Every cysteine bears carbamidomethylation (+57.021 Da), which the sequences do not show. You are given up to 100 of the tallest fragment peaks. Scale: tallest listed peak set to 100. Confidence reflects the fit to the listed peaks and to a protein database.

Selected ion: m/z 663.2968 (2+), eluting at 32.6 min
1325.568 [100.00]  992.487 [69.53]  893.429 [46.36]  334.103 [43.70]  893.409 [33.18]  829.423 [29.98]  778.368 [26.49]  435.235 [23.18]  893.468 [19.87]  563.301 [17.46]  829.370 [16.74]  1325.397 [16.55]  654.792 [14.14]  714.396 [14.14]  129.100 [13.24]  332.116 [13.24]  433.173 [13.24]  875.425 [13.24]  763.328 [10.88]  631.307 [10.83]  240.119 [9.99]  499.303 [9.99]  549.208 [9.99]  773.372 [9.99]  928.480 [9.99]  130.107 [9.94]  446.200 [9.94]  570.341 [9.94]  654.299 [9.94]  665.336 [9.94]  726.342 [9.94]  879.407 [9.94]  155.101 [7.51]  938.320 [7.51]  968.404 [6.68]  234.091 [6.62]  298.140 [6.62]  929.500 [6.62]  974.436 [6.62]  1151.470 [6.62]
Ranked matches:
  ADM[+15.9949]VDSQQLM[+15.9949]R, probability 0.99
Mods: oxidation on M3 and oxidation on M10
Monoisotopic mass: 1324.5751 Da
Mass error: +2.9 ppm
Intensity explained: 51%
Bonds covered: 6 of 10
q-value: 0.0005
Source protein: Receptor Mediated Endocytosis (D915_007309, A0A4E0R247)
Location: 219-229
Organism: Fasciola hepatica
Residues whose order the peaks leave open: A1-M3, S6-Q7, L9-M10
Fragment assignments:
1325.57  prec
992.49  y8
334.10  b3
893.41  y7
778.37  y6
435.24  y3
563.30  y4
654.79  prec-NH3^2
433.17  b4
928.48  y8-CH4SO
654.30  prec-H2O^2
1151.47  b10

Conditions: organism=Fasciola hepatica. The study characterises the protein cargo of extracellular vesicles released in vitro by adult Fasciola hepatica and isolated by a gravity flow dialysis method, comparing it with vesicles from differential centrifugation, and tests their immunomodulatory effects on murine dendritic cells. The deposited data are a shotgun proteomics identification of the gravity-flow vesicles. Experimental condition: material: extracellular vesicles from excretory-secretory products; time: adult stage, 5 h culture; extract: gravity flow dialysis isolation. The protein sample was treated with trypsin for digestion.